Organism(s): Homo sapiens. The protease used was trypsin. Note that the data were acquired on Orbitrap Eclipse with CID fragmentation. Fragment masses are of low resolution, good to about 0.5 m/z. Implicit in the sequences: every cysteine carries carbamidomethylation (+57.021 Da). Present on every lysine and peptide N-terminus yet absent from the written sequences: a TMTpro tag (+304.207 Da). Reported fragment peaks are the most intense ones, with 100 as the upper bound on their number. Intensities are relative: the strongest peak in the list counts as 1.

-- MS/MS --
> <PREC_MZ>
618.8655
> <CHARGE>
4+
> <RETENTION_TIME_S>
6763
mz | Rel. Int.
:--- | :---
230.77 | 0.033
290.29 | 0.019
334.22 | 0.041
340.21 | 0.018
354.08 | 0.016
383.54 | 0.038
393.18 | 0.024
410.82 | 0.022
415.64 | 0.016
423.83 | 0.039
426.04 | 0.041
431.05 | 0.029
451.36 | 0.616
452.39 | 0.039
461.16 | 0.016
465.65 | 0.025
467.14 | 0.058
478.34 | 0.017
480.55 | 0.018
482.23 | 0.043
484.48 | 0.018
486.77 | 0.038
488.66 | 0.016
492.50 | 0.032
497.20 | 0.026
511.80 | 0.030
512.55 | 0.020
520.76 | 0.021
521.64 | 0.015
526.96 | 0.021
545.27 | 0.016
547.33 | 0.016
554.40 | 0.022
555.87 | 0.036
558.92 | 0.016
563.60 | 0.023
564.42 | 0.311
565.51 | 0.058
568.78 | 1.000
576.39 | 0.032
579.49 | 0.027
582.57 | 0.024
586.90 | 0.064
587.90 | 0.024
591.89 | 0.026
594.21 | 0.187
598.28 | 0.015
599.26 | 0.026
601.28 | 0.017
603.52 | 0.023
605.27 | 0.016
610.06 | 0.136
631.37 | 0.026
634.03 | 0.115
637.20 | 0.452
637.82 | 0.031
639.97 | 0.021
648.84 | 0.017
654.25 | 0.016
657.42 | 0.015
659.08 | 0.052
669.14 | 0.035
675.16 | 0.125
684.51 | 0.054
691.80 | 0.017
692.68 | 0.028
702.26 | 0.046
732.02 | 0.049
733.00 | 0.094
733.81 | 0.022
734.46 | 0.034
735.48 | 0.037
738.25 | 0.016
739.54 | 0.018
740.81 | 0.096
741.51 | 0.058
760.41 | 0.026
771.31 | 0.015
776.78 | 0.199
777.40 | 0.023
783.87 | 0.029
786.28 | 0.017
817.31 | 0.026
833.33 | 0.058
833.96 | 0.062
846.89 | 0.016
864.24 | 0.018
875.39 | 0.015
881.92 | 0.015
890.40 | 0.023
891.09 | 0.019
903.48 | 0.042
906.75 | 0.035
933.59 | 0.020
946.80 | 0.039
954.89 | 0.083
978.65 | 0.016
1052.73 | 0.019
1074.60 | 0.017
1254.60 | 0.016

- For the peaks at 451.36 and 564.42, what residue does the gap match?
  The gap amounts to 113.06; the matching residue is leucine or isoleucine (L/I) at residue mass 113.08.

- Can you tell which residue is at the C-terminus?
  K, that is, lysine.

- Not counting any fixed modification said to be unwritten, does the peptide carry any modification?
  Modifications to report: none.

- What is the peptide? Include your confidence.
  1. NVSGQIHLITLANNELK (very strong)

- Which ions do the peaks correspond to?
  y1 451.36; y2 564.42; b9^2 634.03; b10^2 684.51; b11^2 740.81; b15^2 954.89; b8-H2O^2 or b8-NH3^2 568.78; b12^2 or y11-H2O^2 776.78; y1 isotope 452.39; y2 isotope 565.51

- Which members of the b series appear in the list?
  b9, b10, b11 and b15.